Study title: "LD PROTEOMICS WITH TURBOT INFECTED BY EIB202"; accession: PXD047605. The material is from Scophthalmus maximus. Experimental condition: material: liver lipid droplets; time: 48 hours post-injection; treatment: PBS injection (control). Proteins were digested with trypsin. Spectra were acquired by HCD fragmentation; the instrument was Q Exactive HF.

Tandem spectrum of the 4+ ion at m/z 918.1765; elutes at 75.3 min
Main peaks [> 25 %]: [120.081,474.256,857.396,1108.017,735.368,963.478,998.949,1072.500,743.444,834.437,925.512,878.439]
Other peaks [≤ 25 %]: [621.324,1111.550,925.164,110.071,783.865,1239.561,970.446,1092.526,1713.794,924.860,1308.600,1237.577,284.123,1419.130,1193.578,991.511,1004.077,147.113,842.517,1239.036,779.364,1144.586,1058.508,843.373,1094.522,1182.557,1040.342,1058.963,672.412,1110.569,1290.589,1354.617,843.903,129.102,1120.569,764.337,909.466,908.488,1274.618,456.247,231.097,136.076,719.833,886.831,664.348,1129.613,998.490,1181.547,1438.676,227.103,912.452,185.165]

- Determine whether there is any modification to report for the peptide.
  Yes, the peptide has carbamidomethylation on C5.

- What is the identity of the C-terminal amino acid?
  K, that is, lysine.

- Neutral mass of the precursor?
  By the relation M = (m/z − 1.00728) × 4, M is 3668.677 Da.

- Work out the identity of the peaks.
  147.113: y1+ +K, 474.256: y4+ +PTE, 621.324: y5+ +F, 735.368: y6+ +N, 834.437: y7+ +V, 963.478: y8+ +E, 1092.526: y9+ +E, 1193.578: y10+ +T, 1308.600: y11+ +D, 1111.550: b9+, 1438.676: b12+ +PDD, 719.833: b12++, 783.865: b13++ +Q, 1713.794: b14+ +F, 857.396: b14++, 970.446: b16++ +PE, 998.949: b17++ +G, 1072.500: b18++ +F, 1108.017: b19++ +A, 1181.547: b20++ +F, 129.102: y1-H2O+, 456.247: y4-H2O+, 1290.589: y11-H2O+, 185.165: a2+, 227.103: int. PE, 231.097: int. TE, 284.123: int. PEG, 110.071: Imm-H, 120.081: Imm-F

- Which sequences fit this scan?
  VLGFC[Carbamidomethyl]HFHLPDDQFPEGFAFDTEEVNFPTEK (99%)

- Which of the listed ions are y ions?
  y1, y4, y5, y6, y7, y8, y9, y10 and y11.

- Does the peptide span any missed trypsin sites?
  Zero.

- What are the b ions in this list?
  b9, b12, b13, b14, b16, b17, b18, b19 and b20.